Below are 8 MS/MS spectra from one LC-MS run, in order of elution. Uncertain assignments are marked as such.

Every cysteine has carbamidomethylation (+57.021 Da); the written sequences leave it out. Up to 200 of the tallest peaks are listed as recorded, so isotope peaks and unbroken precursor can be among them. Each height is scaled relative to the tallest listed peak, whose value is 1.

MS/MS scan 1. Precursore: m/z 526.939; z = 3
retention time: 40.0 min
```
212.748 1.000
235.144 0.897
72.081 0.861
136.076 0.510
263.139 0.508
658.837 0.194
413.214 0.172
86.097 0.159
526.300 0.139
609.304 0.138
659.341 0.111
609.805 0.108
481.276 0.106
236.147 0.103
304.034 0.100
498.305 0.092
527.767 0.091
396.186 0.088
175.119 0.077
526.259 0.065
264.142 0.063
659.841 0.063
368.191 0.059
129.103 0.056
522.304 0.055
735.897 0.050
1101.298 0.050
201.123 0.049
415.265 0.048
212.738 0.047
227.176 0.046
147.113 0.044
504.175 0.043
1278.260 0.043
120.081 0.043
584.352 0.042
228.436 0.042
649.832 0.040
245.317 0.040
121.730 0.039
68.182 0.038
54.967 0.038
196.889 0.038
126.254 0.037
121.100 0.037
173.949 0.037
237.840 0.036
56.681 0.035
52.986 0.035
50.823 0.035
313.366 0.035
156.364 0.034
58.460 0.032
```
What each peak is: y1 +R 175.119, y4 +YAL 522.304, y10^2 609.304, y11^2 +V 658.837, b2 +VY 263.139, y11-H2O^2 649.832, a2 235.144, VT internal 201.123, imm. V 72.081, imm. L/I 86.097, imm. Y 136.076, a2 13C 236.147, b2 13C 264.142, y10^2 13C 609.805, y11^2 13C 659.341, y11^2 13C2 659.841
Top hit: VYVTSQNHQYALR
Certainty: 90%

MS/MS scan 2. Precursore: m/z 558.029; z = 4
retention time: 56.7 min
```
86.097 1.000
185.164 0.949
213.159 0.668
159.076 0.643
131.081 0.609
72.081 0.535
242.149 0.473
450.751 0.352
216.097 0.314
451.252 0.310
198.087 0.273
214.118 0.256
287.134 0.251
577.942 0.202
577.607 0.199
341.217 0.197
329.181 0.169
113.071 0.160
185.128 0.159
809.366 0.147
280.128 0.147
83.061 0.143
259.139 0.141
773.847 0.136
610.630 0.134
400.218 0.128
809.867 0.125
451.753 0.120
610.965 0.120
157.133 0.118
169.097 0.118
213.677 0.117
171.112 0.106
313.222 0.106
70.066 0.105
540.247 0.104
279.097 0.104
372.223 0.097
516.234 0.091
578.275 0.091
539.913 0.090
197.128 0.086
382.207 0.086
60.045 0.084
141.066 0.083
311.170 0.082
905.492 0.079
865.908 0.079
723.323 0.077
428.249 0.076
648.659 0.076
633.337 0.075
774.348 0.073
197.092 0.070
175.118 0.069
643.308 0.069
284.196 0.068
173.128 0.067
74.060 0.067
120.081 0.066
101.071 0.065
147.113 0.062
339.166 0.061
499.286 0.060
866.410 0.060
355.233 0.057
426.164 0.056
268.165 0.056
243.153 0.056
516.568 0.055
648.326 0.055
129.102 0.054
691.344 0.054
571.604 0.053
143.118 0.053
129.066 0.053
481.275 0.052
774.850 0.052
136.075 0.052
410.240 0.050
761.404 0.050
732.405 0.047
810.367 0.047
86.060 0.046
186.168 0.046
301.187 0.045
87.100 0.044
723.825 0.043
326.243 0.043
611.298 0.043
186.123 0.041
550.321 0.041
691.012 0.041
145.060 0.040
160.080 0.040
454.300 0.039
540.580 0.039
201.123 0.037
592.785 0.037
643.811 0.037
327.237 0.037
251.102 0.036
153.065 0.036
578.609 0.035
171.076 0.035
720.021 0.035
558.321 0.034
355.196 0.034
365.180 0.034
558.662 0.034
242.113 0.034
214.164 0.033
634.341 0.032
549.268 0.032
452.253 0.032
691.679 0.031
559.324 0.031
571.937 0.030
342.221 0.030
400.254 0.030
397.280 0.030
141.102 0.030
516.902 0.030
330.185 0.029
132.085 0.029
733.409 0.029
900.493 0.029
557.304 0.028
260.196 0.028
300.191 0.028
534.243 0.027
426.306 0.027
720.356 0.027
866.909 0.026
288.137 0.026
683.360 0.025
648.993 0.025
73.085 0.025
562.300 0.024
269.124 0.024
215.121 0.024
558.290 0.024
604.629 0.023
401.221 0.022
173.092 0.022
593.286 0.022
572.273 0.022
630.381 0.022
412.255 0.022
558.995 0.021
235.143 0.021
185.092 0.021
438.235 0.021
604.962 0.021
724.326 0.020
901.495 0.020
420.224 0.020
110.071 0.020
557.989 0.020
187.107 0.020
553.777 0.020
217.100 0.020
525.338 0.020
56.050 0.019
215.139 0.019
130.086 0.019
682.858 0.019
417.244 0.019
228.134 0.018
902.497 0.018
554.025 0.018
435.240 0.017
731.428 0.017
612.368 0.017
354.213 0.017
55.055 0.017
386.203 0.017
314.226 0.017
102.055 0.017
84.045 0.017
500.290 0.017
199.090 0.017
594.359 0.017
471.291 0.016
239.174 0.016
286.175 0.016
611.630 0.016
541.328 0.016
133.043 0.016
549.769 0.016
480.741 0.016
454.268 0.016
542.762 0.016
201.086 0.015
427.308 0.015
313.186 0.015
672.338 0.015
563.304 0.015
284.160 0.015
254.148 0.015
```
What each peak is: y1 +R 175.118, y3 +LE 417.244, y7^2 480.741, y8^2 +H 549.268, y9^2 +S 592.785, y10^2 +T 643.308, y11^2 +C 723.323, y12^2 +T 773.847, y12^3 516.234, y13^2 +A 809.366, y13^3 539.913, y14^2 +L 865.908, y14^3 577.607, y15^3 +V 610.630, y16^3 +L 648.326, y18^3 +GA 691.012, y19^3 +S 720.021, b2 +AS 159.076, b3 +G 216.097, b4 +A 287.134, b5 +L 400.218, b6 +V 499.286, b7 +L 612.368, b2-H2O 141.066, b3-H2O 198.087, b4-H2O 269.124, b5-H2O 382.207, b6-H2O 481.275, b7-H2O 594.359, a2 131.081, a4 259.139, a5 372.223, a6 471.291, GA-CO internal 101.071, GA internal 129.066, SG internal 145.060, AL-CO internal 157.133, AT internal 173.092, AL internal 185.128, LV-CO internal 185.164, LV internal 213.159, GAL internal 242.149, LAT-H2O internal 268.165, ALV internal 284.196, LAT internal 286.175, LVL internal 326.243, SGAL internal 329.181, GALV internal 341.217, ALVL internal 397.280, imm. S 60.045, imm. V 72.081, imm. T 74.060, imm. E-H2O 84.045, imm. L/I 86.097, imm. E 102.055, imm. H 110.071, imm. C(cam) 133.043, imm. V 13C 73.085, imm. L/I 13C 87.100, a2 13C 132.085, b2 13C 160.080, LV-CO internal 13C 186.168, b3-H2O 13C 199.090, LV internal 13C 214.164, b3 13C 217.100, GAL internal 13C 243.153, b4 13C 288.137, SGAL internal 13C 330.185, GALV internal 13C 342.221, b5 13C 401.221, b6 13C 500.290, y12^3 13C 516.568, y12^3 13C2 516.902, y13^3 13C 540.247, y13^3 13C2 540.580, y8^2 13C 549.769, y14^3 13C 577.942, y14^3 13C2 578.275, y14^3 13C3 578.609, y9^2 13C 593.286, y15^3 13C 610.965, y15^3 13C2 611.298, y15^3 13C3 611.630, y10^2 13C 643.811, y16^3 13C 648.659, y16^3 13C2 648.993, y18^3 13C 691.344, y18^3 13C2 691.679, y19^3 13C 720.356, y11^2 13C 723.825, y11^2 13C2 724.326, y12^2 13C 774.348, y12^2 13C2 774.850, y13^2 13C 809.867, y13^2 13C2 810.367, y14^2 13C 866.410, y14^2 13C2 866.909
Top hit: ASGALVLATCTSHEREELER
Certainty: 99%
Probably co-isolated: VNPAVAAAMAAK, 2+, precursor 557.31. Ions: y1 147.113, b2 214.118, b3 311.170, y4 420.224, y6 562.300, y7 633.337, y8 732.405, y10 900.493

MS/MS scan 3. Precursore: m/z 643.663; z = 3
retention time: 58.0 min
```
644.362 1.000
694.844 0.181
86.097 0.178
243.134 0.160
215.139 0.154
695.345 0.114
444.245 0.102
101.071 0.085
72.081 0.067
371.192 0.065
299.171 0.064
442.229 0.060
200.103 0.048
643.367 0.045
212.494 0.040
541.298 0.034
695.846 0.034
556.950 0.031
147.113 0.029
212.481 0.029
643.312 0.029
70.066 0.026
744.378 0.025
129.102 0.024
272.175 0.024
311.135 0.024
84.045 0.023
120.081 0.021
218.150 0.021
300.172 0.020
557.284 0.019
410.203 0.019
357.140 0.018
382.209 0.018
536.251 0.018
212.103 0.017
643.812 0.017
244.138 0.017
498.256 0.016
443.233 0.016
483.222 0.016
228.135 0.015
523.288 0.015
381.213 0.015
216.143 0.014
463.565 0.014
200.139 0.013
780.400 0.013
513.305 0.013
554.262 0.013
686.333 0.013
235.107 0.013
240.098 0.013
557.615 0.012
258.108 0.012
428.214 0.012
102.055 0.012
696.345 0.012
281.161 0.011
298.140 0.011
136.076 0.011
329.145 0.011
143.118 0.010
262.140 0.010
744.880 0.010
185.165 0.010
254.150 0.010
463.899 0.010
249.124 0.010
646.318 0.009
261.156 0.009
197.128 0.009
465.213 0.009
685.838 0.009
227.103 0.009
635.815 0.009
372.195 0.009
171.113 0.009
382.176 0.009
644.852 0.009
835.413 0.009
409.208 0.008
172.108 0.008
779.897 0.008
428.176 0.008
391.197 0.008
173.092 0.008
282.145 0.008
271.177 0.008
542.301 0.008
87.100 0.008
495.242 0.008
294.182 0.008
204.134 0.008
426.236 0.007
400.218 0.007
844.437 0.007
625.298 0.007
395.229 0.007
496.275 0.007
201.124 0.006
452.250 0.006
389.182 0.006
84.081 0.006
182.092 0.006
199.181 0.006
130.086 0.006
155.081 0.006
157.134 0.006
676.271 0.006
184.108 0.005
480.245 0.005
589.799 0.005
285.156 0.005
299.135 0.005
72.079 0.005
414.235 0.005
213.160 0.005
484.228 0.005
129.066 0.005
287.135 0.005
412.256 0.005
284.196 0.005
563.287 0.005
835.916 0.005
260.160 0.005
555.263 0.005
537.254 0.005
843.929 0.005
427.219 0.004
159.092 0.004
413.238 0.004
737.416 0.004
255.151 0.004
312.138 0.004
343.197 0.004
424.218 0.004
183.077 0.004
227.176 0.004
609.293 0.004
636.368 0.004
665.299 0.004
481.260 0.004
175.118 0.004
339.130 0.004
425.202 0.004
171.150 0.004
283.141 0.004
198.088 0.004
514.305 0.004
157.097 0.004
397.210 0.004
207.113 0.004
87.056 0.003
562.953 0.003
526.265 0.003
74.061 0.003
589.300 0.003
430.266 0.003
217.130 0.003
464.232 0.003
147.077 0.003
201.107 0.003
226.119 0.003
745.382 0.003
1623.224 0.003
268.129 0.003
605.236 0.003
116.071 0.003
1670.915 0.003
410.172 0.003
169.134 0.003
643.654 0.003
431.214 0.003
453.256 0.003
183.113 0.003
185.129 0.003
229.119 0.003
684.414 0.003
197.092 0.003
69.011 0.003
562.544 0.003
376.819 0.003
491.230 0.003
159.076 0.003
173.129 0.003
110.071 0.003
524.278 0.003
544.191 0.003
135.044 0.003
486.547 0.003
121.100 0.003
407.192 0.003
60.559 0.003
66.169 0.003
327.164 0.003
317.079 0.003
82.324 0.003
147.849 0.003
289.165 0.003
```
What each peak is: y1 +K 147.113, y1^2 74.061, y2 +F 294.182, y3 +S 381.213, y4 +A 452.250, y5 +A 523.288, y6 +L 636.368, y7 +T 737.416, y9^2 +SH 481.260, y11^2 +SE 589.300, y12^2 +N 646.318, y13^2 +P 694.844, y14^2 +V 744.378, y15^2 +A 779.897, y16^2 +Q 843.929, y16^3 562.953, b2 +LE 243.134, b3 +Q 371.192, b4 +A 442.229, b5 +V 541.298, y1-H2O 129.102, y1-NH3 130.086, y13-H2O^2 685.838, y13-NH3^2 686.333, y16-NH3^2 835.413, b4-H2O 424.218, b4-NH3 425.202, a2 215.139, a3 343.197, a4 414.235, a5 513.305, AV-CO internal 143.118, LA-CO internal 157.134, AS internal 159.076, VP-CO internal 169.134, AV internal 171.113, QA-CO internal 172.108, PN-CO internal 184.108, LA internal 185.129, VP internal 197.128, QA internal 200.103, SF-CO internal 207.113, PN internal 212.103, SF internal 235.107, EQ-H2O internal 240.098, EQ internal 258.108, PNS internal 299.135, QAV internal 299.171, EQA-H2O internal 311.135, EQA internal 329.145, AVPN internal 382.209, PNSE internal 428.176, EQAV internal 428.214, imm. P 70.066, imm. V 72.081, imm. E-H2O 84.045, imm. K-NH3 84.081, imm. L/I 86.097, imm. N 87.056, imm. Q 101.071, imm. E 102.055, imm. H 110.071, imm. F 120.081, imm. L/I 13C 87.100, QA internal 13C 201.107, a2 13C 216.143, b2 13C 244.138, QAV internal 13C 300.172, EQA-H2O internal 13C 312.138, b3 13C 372.195, b4 13C 443.233, y4 13C 453.256, a5 13C 514.305, b5 13C 542.301, y16^3 13C 563.287, y13^2 13C 695.345, y13^2 13C2 695.846, y13^2 13C3 696.345, y14^2 13C 744.880, y14^2 13C2 745.382, y15^2 13C 780.400, y16-NH3^2 13C 835.916, y16^2 13C 844.437
Top hit: LEQAVPNSESHTLAASFK
Certainty: 99%

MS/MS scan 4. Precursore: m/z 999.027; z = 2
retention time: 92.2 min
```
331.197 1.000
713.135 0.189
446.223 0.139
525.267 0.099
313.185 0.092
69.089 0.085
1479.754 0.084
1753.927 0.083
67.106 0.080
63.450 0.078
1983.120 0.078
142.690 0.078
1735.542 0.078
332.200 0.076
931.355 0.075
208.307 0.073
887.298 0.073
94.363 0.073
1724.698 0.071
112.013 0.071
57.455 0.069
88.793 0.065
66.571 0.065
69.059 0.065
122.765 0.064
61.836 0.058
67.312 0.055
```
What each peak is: y3 +PSK 331.197, y4 +D 446.223, b4 313.185, y3 13C 332.200
Top hit: ALAGTTNFGHIIQNLDPSK
Certainty: 60%

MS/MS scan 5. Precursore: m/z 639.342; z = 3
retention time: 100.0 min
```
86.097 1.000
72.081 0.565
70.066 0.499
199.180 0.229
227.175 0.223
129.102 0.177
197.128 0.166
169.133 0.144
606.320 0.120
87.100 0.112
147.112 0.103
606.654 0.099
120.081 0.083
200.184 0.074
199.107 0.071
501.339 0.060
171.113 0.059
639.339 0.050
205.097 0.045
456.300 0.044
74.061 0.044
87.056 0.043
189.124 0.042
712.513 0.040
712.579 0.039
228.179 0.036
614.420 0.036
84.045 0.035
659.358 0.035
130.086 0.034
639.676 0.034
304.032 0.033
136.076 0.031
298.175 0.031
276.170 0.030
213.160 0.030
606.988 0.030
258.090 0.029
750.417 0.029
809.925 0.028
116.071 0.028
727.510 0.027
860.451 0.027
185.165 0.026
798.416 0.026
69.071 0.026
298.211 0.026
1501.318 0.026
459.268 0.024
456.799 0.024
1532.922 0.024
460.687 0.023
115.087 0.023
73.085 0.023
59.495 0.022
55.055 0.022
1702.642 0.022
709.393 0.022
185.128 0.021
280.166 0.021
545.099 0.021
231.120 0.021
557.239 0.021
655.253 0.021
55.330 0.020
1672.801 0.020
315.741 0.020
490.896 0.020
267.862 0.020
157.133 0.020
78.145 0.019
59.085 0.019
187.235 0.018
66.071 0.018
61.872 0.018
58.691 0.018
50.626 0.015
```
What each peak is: y1 +K 147.112, y1^2 74.061, y7^2 459.268, y11^2 659.358, y14^2 +SDV 809.925, y15^2 +T 860.451, y16^3 +P 606.320, b2 +VP 197.128, b3 +T 298.175, y1-H2O 129.102, y1-NH3 130.086, b3-H2O 280.166, a2 169.133, parent^3 639.339, PT-CO internal 171.113, LV-CO internal 185.165, PT internal 199.107, LV internal 213.160, imm. P 70.066, imm. V 72.081, imm. E-H2O 84.045, imm. L/I 86.097, imm. V 13C 73.085, imm. L/I 13C 87.100, y16^3 13C 606.654, y16^3 13C2 606.988, parent^3 13C 639.676
Top hit: VPTSDVSVVDLVCRIEK
Certainty: 90%

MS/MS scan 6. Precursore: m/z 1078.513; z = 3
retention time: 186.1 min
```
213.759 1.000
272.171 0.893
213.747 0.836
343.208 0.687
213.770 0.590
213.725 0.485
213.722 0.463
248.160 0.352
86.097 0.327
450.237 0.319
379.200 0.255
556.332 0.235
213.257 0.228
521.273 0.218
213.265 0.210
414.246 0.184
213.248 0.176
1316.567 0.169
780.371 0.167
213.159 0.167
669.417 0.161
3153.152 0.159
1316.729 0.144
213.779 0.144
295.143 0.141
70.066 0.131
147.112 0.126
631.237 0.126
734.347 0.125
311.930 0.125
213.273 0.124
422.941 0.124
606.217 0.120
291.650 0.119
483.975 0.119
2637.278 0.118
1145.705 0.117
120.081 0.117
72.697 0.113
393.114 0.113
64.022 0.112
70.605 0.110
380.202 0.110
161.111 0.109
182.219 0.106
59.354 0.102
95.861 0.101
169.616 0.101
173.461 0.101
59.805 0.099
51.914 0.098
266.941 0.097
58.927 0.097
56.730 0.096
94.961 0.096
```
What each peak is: y1 +K 147.112, y2 +T 248.160, y3 +M 379.200, y4 +A 450.237, y5 +A 521.273, y8 +GMA 780.371, b2 +FF 295.143, imm. P 70.066, imm. L/I 86.097, imm. F 120.081, y3 13C 380.202
Top hit: FFETLEVPIIDNTAFEEDLTEGMAAAMTK
Certainty: 90%

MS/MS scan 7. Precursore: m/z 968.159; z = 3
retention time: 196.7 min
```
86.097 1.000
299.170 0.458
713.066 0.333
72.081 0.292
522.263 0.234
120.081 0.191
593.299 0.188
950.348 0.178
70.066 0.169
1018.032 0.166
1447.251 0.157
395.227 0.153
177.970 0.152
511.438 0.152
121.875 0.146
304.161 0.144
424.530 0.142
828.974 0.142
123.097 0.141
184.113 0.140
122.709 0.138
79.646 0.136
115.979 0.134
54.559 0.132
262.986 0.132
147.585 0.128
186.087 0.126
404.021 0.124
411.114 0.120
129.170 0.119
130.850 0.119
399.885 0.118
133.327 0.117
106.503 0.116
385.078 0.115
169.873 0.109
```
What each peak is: y2 +ER 304.161, y4 +FA 522.263, y5 +A 593.299, b2 +NA 186.087, b3 +I 299.170, b4-NH3 395.227, imm. L/I 86.097, imm. F 120.081
Top hit: NAIIQADQILTGGENACLIWQAFAER
Certainty: 60%

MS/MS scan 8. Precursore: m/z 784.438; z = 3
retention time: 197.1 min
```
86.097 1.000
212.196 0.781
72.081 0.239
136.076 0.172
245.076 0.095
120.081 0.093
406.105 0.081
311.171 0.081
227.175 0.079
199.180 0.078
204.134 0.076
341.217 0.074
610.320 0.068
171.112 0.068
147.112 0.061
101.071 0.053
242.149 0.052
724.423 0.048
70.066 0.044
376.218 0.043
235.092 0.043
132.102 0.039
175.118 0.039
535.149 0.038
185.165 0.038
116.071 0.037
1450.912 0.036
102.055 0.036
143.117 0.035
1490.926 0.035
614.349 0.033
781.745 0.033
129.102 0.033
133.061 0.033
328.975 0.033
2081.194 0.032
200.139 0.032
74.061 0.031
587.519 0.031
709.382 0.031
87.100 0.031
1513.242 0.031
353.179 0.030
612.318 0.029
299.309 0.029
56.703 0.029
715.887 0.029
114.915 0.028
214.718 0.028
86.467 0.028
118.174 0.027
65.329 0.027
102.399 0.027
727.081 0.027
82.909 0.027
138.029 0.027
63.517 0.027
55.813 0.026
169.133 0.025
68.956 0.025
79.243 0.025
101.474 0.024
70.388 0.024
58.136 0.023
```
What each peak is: y1 +K 147.112, y1^2 74.061, y4 +SAA 376.218, y6 +AY 610.320, y7 +V 709.382, b2 +II 227.175, b3 +N 341.217, y1-H2O 129.102, y2-H2O 200.139, b7-NH3 724.423, a2 199.180, VA-CO internal 143.117, VA internal 171.112, imm. V 72.081, imm. L/I 86.097, imm. Q 101.071, imm. Y 136.076, imm. L/I 13C 87.100
Top hit: IINISSLVAYQGGLNVVAYSAAK
Certainty: 90%

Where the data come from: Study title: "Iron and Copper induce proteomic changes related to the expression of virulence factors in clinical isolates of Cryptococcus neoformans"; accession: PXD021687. Sample source (organism): Cryptococcus neoformans VNI. The proteins underwent trypsin digestion. What were the spectra measured on? Q Exactive HF.